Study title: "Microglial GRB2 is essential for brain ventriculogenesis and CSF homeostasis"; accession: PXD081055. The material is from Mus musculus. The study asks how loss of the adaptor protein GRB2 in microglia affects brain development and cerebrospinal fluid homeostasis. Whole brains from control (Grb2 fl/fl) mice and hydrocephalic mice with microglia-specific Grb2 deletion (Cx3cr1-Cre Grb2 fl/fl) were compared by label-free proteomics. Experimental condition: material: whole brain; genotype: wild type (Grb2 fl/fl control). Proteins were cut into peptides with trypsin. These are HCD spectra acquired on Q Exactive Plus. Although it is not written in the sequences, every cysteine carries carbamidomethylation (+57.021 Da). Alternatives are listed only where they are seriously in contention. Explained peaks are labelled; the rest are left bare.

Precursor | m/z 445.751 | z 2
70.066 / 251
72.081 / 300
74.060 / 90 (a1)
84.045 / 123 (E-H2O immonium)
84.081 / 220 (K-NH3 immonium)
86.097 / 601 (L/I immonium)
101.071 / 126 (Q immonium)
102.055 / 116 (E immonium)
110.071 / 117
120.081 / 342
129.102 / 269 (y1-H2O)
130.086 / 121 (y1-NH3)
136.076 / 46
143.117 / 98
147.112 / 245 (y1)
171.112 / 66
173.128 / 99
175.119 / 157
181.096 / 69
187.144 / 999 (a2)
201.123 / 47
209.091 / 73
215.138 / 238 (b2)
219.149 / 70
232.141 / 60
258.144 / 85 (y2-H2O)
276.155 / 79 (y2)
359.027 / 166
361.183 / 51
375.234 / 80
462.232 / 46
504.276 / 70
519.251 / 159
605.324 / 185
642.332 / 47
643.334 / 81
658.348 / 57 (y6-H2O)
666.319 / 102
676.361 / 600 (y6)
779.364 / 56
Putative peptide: TIKSQGEK
Conf.: 90%
Modified residues: none | Explained intensity: 58% | Backbone bonds with an ion: 3 of 7 | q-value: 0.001 | Protein match: Coiled-coil domain containing 168 (Ccdc168, A0A571BEV2) | Precursor neutral mass: 889.487 Da | Stretches of unproven order: T1-I2, K3-G6